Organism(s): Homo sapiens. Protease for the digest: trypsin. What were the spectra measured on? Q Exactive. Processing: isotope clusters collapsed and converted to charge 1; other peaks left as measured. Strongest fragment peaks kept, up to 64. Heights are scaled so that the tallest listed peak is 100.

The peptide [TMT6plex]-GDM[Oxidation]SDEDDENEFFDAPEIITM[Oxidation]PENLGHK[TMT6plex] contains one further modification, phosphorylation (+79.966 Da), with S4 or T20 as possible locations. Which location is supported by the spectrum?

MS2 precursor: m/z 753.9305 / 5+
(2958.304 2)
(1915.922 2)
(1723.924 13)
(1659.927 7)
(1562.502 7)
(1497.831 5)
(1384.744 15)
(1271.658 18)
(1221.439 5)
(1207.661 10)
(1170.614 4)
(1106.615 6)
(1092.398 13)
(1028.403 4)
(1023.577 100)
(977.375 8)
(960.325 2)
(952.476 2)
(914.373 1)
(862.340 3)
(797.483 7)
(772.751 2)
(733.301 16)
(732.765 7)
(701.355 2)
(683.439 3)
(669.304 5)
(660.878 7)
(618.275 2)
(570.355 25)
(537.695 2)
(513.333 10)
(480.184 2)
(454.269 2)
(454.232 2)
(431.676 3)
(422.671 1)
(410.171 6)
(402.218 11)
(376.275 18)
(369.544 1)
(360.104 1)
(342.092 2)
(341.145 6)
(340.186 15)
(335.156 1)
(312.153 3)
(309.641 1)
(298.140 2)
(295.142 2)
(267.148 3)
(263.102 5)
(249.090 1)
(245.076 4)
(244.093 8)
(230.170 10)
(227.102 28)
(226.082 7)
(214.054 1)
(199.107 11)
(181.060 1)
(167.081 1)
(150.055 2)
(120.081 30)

S4 bears the modification, and the peptide is [TMT6plex]-GDM[Oxidation]S[Phospho]DEDDENEFFDAPEIITM[Oxidation]PENLGHK[TMT6plex]. What is seen for y9 at 1271.658, y10 at 1384.744 and y13 at 1723.924 fits S4 and does not fit T20.

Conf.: 0.99
Peak annotations: y1 +K[TMT6plex] 376.28; y2 +H 513.33; y3 +G 570.36; y4 +L 683.44; y5 +N 797.48; y7 +PE 1023.58; y8 +M[Oxidation] 1170.61; y9 +T 1271.66; y10 +I 1384.74; y11 +I 1497.83; y13 +PE 1723.92; b2 +[TMT6plex]-GD 402.22; b6 960.33; b11 1562.50; y8-CH4SO 1106.62; y9-CH4SO 1207.66; y13-CH4SO 1659.93; b4-H3PO4 618.28; b5-H3PO4 733.30; b6-H3PO4 862.34; b7-H3PO4 977.38; b8-H3PO4 1092.40; b9-H3PO4 1221.44; internal PE-CO 199.11; internal EN-H2O 226.08; internal PE 227.10; internal EN 244.09; internal DE 245.08; internal TM[Oxidation] 249.09; internal FD 263.10; internal FF-CO 267.15; internal FF 295.14; internal APE 298.14; internal PEI 340.19; internal PEN 341.15; internal DED-H2O 342.09; internal DED 360.10; internal FFD 410.17; internal PENL 454.23; internal PEIITM[Oxidation] 701.36; imm. F 120.08; intact tag 230.17